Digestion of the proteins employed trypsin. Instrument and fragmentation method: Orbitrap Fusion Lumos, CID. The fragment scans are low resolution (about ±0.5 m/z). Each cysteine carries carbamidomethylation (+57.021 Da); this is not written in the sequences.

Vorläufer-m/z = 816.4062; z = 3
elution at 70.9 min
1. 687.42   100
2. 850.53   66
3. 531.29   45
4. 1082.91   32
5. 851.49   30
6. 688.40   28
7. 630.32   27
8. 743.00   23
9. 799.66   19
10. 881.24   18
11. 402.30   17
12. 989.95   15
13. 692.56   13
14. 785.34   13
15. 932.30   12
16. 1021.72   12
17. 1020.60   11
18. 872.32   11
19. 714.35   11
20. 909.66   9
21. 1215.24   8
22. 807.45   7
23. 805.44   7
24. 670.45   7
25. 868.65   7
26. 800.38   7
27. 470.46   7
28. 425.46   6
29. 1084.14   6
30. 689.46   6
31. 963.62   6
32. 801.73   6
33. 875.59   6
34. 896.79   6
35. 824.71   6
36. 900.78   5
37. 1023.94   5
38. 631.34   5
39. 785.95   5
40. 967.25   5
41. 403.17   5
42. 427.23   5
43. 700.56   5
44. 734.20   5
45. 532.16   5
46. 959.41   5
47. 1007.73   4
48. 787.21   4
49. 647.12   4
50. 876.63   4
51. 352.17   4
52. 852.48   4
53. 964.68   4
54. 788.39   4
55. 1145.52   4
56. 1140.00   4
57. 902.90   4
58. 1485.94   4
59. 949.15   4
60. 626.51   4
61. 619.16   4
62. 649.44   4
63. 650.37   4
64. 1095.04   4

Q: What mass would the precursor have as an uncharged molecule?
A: 2446.197 Da, the result of (m/z minus 1.00728) times 3.

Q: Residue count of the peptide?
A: Peptide length = 21 residues.

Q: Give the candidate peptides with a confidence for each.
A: LGIWDANLHDYEGLYGVELNR
ID confidence: confident, 99%

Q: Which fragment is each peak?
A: {"402.30": "y3", "403.17": "y3 iso1", "470.46": "b4", "531.29": "y4", "532.16": "y4 iso1", "630.32": "y5", "631.34": "y5 iso1", "670.45": "y6-NH3", "687.42": "y6", "688.40": "y6 iso1", "714.35": "y12²⁺ or b12²⁺", "743.00": "b13²⁺", "799.66": "b14²⁺", "850.53": "y7", "851.49": "y7 iso1", "872.32": "b15-H2O²⁺ or b15-NH3²⁺", "881.24": "b15²⁺", "909.66": "b16²⁺", "932.30": "y16²⁺", "963.62": "y8", "964.68": "y8 iso1", "989.95": "y17²⁺", "1020.60": "y9 or b9", "1082.91": "y18²⁺"}

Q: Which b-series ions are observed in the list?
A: b4, b13, b14, b15 and b16.